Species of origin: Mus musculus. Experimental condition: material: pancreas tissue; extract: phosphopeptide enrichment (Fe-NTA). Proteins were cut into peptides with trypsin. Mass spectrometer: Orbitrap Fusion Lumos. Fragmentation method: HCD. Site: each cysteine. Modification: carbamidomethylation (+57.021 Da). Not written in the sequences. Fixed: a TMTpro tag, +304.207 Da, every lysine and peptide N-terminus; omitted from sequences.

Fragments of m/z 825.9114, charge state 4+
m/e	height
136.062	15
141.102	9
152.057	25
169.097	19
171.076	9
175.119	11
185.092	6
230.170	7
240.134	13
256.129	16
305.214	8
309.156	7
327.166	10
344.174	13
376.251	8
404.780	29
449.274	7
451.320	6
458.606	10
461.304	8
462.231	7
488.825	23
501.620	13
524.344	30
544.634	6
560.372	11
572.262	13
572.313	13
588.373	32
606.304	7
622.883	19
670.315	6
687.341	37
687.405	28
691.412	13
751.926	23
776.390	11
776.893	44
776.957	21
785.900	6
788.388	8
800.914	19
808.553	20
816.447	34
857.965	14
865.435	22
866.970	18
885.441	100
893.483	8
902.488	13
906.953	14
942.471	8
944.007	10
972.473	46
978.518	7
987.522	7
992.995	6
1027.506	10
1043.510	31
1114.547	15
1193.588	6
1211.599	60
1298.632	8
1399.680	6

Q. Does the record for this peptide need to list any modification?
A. Yes, the peptide is modified: phosphorylation on S7.

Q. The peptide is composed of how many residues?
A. 26 amino acid residues.

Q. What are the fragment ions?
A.
ion	m/z
y1	175.119
y4	462.231
y6	687.341
y6++	344.174
y7	788.388
y8	885.441
y9	972.473
y10	1043.510
y11	1114.547
y12	1211.599
y12++	606.304
y13	1298.632
y14	1399.680
b1	376.251
b2	808.553
b2++	404.780
b4++	488.825
b5++	524.344
b6++	588.373
b9++	800.914
b10++	865.435
y6-NH3	670.315
y12-H2O	1193.588
b7-H3PO4++	622.883
b8-H3PO4++	687.405
b9-H3PO4++	751.926
b10-H3PO4++	816.447
b11-H3PO4++	866.970
b11-H2O++	906.953
b12-H3PO4++	902.488
b12-H2O++	942.471
b13-H2O++	992.995
int. PA-CO	141.102
int. PA	169.097
int. SP	185.092
int. PAA	240.134
int. SPA	256.129
int. TPQ-H2O	309.156
int. TPQ	327.166
intact tag	305.214

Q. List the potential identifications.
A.
* AKPAAQS(ph)EEETATSPAASPTPQSAER, 99%

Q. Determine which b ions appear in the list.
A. b1, b2, b4, b5, b6, b9 and b10.

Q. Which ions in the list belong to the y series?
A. y1, y4, y6, y7, y8, y9, y10, y11, y12, y13 and y14.